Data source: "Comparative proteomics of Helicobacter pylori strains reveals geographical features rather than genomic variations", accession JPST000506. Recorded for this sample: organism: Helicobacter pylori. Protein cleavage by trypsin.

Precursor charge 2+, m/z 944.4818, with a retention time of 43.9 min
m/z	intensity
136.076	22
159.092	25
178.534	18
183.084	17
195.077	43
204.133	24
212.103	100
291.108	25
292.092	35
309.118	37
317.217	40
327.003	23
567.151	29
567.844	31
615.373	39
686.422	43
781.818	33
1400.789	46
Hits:
#1 NPNYNSEAAQIAGQILGK	45%
#2 NPNYNSEAAQLAGQILGK	45%
I/L variants: identical fragment masses.
Peak annotations, assuming the first: 136.076 Y immonium; 195.077 b2-NH3; 204.133 y2; 212.103 b2; 309.118 b3-NH3; 317.217 y3; 615.373 y6; 686.422 y7